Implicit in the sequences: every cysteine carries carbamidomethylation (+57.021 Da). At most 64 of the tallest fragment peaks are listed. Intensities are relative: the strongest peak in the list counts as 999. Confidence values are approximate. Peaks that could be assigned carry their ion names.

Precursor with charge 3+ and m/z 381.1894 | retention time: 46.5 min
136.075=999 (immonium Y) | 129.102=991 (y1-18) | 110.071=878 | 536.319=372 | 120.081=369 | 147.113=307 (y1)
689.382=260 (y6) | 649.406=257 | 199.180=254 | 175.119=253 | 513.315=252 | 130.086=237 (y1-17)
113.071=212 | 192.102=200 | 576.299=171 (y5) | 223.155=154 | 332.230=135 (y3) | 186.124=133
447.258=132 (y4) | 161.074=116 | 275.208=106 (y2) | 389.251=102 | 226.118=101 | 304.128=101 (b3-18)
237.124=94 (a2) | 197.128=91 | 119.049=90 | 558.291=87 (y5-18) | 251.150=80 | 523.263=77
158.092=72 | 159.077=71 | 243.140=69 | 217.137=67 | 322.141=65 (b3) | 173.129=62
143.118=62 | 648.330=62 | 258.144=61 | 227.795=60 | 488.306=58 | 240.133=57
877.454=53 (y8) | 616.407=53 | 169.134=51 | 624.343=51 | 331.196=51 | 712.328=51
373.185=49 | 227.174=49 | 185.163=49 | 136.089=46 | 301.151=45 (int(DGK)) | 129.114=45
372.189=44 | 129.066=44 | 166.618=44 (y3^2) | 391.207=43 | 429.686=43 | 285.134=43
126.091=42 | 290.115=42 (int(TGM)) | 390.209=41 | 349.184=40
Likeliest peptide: YTGMLEDGKK (99%)
Calculated monoisotopic mass: 1140.5485 Da; Error: -1.9 ppm; Matched intensity: 41%; Bonds covered: 8 of 9; Protein match: Peptidyl-prolyl cis-trans isomerase FKBP1A (Fkbp1a, P26883); Location: 27-36; Species: Mus musculus; Neutral mass: 1140.546 Da

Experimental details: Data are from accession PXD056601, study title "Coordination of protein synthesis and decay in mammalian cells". Source organism: Mus musculus. Proteolysis: trypsin. Instrument: Orbitrap Exploris 480; fragmentation: HCD.